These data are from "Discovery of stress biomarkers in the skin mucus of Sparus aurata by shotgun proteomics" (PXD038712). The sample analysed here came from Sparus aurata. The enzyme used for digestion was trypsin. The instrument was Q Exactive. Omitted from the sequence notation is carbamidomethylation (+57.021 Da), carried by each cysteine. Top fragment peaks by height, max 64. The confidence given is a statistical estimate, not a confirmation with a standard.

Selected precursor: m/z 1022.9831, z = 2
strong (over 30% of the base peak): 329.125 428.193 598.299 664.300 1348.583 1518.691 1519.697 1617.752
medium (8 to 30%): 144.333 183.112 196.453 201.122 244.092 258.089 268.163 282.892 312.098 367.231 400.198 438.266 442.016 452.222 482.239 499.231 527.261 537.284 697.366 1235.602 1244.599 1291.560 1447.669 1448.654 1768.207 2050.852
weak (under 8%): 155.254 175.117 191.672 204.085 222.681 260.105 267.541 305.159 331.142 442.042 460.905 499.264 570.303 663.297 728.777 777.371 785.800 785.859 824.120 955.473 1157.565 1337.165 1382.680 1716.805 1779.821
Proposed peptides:
1. CPAVVAVGPCEQLPDYNR 99%
Chemical formula: C87H137N25O28S2
Calculated monoisotopic mass: 2043.9506 Da
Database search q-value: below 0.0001
Protein's organism: Sparus aurata
Neutral mass: 2043.952 Da
Peak identities:
m/z 1348.583: y11
m/z 329.125: b3
m/z 428.193: b4
m/z 1617.752: y14
m/z 1519.697: y13 iso1
m/z 1518.691: y13
m/z 598.299: b6
m/z 664.300: y5
m/z 1291.560: y10
m/z 527.261: b5
m/z 452.222: y3
m/z 268.163: internal-PAV
m/z 258.089: b2
m/z 400.198: a4
m/z 438.266: internal-PAVVA
m/z 367.231: internal-PAVV
m/z 697.366: b7
m/z 499.264: a5
m/z 175.117: y1
m/z 570.303: a6